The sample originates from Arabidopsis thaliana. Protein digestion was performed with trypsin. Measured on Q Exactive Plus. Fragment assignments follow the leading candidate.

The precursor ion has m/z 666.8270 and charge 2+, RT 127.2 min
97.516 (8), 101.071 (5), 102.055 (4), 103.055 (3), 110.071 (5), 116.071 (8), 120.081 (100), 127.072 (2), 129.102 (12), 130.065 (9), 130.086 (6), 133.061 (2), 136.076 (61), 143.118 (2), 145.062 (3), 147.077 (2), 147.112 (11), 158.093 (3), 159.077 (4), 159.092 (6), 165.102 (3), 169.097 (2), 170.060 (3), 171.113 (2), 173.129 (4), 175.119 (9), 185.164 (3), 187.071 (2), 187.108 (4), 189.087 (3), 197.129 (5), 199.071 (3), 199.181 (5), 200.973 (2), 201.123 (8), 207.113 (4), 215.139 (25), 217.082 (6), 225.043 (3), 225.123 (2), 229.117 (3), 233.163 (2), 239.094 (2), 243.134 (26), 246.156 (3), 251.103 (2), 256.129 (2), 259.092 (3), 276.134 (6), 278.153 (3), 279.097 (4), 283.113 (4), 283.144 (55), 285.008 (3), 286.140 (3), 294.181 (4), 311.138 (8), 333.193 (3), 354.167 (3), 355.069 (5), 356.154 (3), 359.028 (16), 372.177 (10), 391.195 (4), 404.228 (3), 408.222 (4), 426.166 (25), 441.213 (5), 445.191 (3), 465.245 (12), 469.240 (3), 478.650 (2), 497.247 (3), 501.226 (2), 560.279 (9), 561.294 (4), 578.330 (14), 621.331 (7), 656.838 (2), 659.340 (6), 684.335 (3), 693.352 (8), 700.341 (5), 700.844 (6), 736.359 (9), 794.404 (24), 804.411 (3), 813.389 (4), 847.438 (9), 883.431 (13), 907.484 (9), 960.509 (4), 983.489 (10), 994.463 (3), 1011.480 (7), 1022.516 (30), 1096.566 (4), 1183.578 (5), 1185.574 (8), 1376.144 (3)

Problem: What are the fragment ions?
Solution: 147.112 -> y_1 +K | 294.181 -> y_2 +F | 408.222 -> y_3 +N | 465.245 -> y_4 +G | 578.330 -> y_5 +L | 693.352 -> y_6 +D | 794.404 -> y_7 +T | 907.484 -> y_8 +I | 1022.516 -> y_9 +D | 1185.574 -> y_10 +Y | 311.138 -> b_2 +FY | 426.166 -> b_3 +D | 129.102 -> y_1-H2O | 130.086 -> y_1-NH3 | 391.195 -> y_3-NH3 | 561.294 -> y_5-NH3 | 283.144 -> a_2 | 143.118 -> internal LG-CO | 171.113 -> internal LG | 189.087 -> internal TD-CO | 197.129 -> internal IT-H2O | 199.071 -> internal TD-H2O | 201.123 -> internal DI-CO | 215.139 -> internal IT | 217.082 -> internal TD | 229.117 -> internal DI | 251.103 -> internal YD-CO | 279.097 -> internal YD | 286.140 -> internal DLG | 445.191 -> internal DITD | 120.081 -> F immonium | 136.076 -> Y immonium

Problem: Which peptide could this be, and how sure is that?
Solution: FYDITDLGNFK
How sure: very strong, 99%

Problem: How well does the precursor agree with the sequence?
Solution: The error is -0.2 ppm relative to the theoretical m/z of 666.8272.